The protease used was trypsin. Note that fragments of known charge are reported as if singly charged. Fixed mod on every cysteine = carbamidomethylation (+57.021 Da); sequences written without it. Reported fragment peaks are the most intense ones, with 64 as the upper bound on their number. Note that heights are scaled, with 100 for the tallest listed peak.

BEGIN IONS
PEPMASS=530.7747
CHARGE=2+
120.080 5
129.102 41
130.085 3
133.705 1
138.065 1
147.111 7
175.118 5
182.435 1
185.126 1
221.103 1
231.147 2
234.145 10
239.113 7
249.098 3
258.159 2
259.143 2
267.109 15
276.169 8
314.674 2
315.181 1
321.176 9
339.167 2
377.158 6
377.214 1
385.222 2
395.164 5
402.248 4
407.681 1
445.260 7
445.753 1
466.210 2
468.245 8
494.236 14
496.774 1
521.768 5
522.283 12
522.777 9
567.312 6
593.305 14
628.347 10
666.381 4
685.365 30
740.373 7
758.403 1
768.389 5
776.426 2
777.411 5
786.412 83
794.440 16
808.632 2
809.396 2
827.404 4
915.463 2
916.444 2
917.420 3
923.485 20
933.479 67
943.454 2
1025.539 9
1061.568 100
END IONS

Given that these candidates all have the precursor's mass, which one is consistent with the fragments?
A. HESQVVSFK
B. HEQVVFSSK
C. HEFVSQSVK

HEQVVFSSK (B).

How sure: very strong
Explained peaks:
  147.111 y1
  234.145 y2
  321.176 y3
  468.245 y4
  567.312 y5
  666.381 y6
  794.440 y7
  923.485 y8
  267.109 b2
  395.164 b3
  494.236 b4
  593.305 b5
  740.373 b6
  827.404 b7
  129.102 y1-H2O
  130.085 y1-NH3
  776.426 y7-H2O
  777.411 y7-NH3
  249.098 b2-H2O
  377.158 b3-H2O
  809.396 b7-H2O
  239.113 a2
  521.768 precursor-H2O^2
  120.080 immonium F